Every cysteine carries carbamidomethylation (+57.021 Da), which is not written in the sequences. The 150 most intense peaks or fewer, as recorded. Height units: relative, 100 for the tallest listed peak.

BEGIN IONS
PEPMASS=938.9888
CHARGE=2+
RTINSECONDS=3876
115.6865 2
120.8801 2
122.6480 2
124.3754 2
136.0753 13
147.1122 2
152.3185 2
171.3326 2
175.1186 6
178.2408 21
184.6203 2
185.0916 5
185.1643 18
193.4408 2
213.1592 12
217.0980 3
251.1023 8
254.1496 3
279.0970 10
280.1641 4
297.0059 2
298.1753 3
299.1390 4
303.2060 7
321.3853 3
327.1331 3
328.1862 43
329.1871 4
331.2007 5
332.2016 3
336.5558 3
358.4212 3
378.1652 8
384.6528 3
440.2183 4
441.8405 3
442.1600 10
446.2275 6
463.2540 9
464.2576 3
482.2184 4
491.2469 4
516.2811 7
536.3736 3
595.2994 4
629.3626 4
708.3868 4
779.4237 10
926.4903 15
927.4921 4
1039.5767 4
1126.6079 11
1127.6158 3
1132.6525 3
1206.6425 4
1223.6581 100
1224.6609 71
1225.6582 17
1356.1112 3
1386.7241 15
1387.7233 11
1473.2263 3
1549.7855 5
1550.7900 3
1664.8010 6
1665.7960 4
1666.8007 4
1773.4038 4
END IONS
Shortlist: {"IVDYYPSIFAIIFCR": "99%"}
Chemical formula: C91H133N19O22S
Error: +2.0 ppm
Intensity explained: 82%
Labelled peaks:
mz,ion
136.0753,immonium Y
175.1186,y1
185.0916,internal-PS
185.1643,a2
213.1592,b2
251.1023,internal-DY-CO
279.0970,internal-DY
280.1641,internal-PSI-H2O
298.1753,internal-PSI
299.1390,internal-YY-CO
327.1331,internal-YY
328.1862,b3
329.1871,b3 iso1
378.1652,internal-VDY
442.1600,internal-DYY
463.2540,a4
464.2576,a4 iso1
482.2184,y3
491.2469,b4
516.2811,internal-PSIFA
595.2994,y4
629.3626,internal-PSIFAI
708.3868,y5
779.4237,y6
926.4903,y7
927.4921,y7 iso1
1039.5767,y8
1126.6079,y9
1127.6158,y9 iso1
1206.6425,y10-NH3
1223.6581,y10
1224.6609,y10 iso1
1225.6582,y10 iso2
1386.7241,y11
1387.7233,y11 iso1
1549.7855,y12
1550.7900,y12 iso1
1664.8010,y13
1665.7960,y13 iso1
1666.8007,y13 iso2

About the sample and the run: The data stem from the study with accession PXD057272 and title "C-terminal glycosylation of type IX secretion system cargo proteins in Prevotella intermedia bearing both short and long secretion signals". Biological source: Prevotella intermedia ATCC 25611 = DSM 20706. The sample: strain: ATCC 25611; medium: brain-heart infusion and tryptic soy broth with hemin, vitamin K and cysteine; time: 24 h growth. For digestion, trypsin was used. MS used: Orbitrap Fusion Lumos.